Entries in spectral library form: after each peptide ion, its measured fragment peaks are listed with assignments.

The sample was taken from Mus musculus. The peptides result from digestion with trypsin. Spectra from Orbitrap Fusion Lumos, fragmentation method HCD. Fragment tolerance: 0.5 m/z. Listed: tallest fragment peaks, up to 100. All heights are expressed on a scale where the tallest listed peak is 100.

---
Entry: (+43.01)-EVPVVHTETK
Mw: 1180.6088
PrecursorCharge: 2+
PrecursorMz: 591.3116
m_z: [456.02, 172.97, 910.58, 911.58, 201.17, 714.49, 615.31, 175.05, 582.83, 169.12, 272.15, 147.09, 548.53, 244.15, 129.04, 248.17, 145.07, 197.17, 574.29, 478.29, 715.41, 912.52, 813.52, 505.27, 616.31, 535.67, 447.02, 173.97, 130.04, 534.47, 229.07, 369.24, 764.40, 136.03, 433.26, 479.25, 374.17, 183.04, 547.40, 457.13, 597.40, 854.39, 814.47, 159.12, 296.14, 286.22, 663.36, 583.72, 226.08, 271.24, 954.59, 242.10, 742.51, 211.01, 230.10, 573.35, 575.26, 892.56, 549.48, 143.15, 368.18, 187.08, 341.24, 245.15, 696.24, 304.17, 559.49, 568.37, 371.14, 212.06, 210.07, 527.70, 586.16, 506.10, 405.31, 215.17, 754.37, 555.41, 260.14, 581.57, 297.07, 468.41, 185.13, 953.57, 256.09, 285.11, 467.33, 227.10, 482.36, 407.26, 171.14, 561.42, 645.38, 261.20, 249.09, 435.25, 1009.48, 274.20, 556.21, 372.19]
ab: [100, 81, 56, 39, 22, 22, 20, 18, 17, 16, 15, 14, 14, 13, 13, 13, 13, 12, 12, 11, 10, 9, 8, 8, 8, 8, 8, 7, 7, 7, 7, 7, 7, 7, 7, 7, 6, 6, 6, 6, 5, 5, 5, 5, 5, 5, 5, 5, 5, 5, 5, 5, 5, 5, 5, 5, 5, 5, 5, 5, 5, 5, 5, 5, 5, 5, 5, 5, 5, 5, 5, 5, 5, 4, 4, 4, 4, 4, 4, 4, 4, 4, 4, 4, 4, 4, 4, 4, 4, 4, 4, 4, 4, 4, 4, 4, 4, 4, 4, 4]
ion: ["y8(2+)", "b1", "y8", "y8 isotope", null, "y6", "y5", null, null, null, "b2", "y1", null, "a2", "y1-H2O", "y2", "a1", null, null, "y4", "y6 isotope", null, "y7", "y9(2+)", "y5 isotope", null, null, null, null, null, null, "b3", null, null, null, null, null, null, null, null, "y5-H2O", null, "y7 isotope", null, null, null, null, null, null, null, null, null, null, null, null, null, null, "y8-H2O", null, null, null, null, "a3", null, null, null, null, null, null, null, null, null, null, null, null, null, null, null, null, null, null, null, null, null, null, null, null, null, null, null, null, null, null, null, null, null, null, null, null, null]
Assignment confidence: fairly high, 90%

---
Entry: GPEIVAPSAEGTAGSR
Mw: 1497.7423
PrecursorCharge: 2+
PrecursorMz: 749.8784
m_z: [932.61, 1003.57, 1102.61, 284.29, 933.56, 1004.52, 468.37, 1103.58, 369.37, 397.33, 155.28, 539.45, 340.33, 227.35, 567.44, 1215.75, 496.39, 548.42, 383.37, 355.32, 440.38, 454.35, 127.33, 256.35, 466.93, 522.45, 423.37, 835.52, 337.34, 243.36, 549.39, 451.38, 1216.75, 285.28, 244.34, 409.37, 338.31, 469.33, 1344.76, 914.52, 915.50, 677.46, 985.59, 197.35, 450.39, 370.36, 502.49, 398.35, 226.36, 312.33, 351.32, 266.34, 175.32, 199.35, 379.36, 439.33, 436.40, 426.36, 365.33, 568.44, 986.52, 478.44, 540.39, 341.32, 352.28, 185.37, 310.33, 455.39, 327.31, 1345.71, 213.42, 395.39, 309.28, 325.32, 732.61, 301.33, 408.36, 521.40, 215.36, 497.45, 441.43, 390.32, 494.37, 319.35, 187.26, 411.36, 381.33, 452.44, 1084.64, 836.56, 523.40, 270.35, 228.34, 385.34, 324.35, 225.44, 326.31, 342.33, 357.39, 339.31]
ab: [100, 73, 53, 48, 30, 26, 22, 21, 19, 16, 12, 11, 10, 10, 9, 9, 8, 8, 8, 7, 6, 6, 6, 6, 5, 5, 5, 5, 5, 4, 4, 4, 4, 3, 3, 3, 3, 3, 3, 3, 3, 3, 3, 3, 3, 2, 2, 2, 2, 2, 2, 2, 2, 2, 2, 2, 2, 2, 2, 2, 2, 2, 2, 2, 2, 2, 2, 2, 2, 2, 2, 2, 2, 2, 2, 1, 1, 1, 1, 1, 1, 1, 1, 1, 1, 1, 1, 1, 1, 1, 1, 1, 1, 1, 1, 1, 1, 1, 1, 1]
ion: ["y10", "y11", "y12", "b3", "y10 isotope", "y11 isotope", "a5", "y12 isotope", "a4", "b4", "b2", "a6", null, null, "b6", "y13", "b5", "y6", null, null, null, null, "a2", "a3", "y10(2+)", null, null, "y9", null, null, null, null, "y13 isotope", null, null, null, null, null, "y14", "y10-H2O", null, "y7", "y11-H2O", null, null, null, "y11(2+)", "b4 isotope", null, null, null, "b3-H2O", "y1", null, "b4-H2O", null, null, null, null, "b6 isotope", null, null, null, null, null, null, null, null, null, "y14 isotope", null, null, null, null, null, null, null, null, null, "b5 isotope", null, null, null, null, null, null, null, null, null, "y9 isotope", null, null, null, null, null, null, null, null, null, null]
Assignment confidence: high, 99%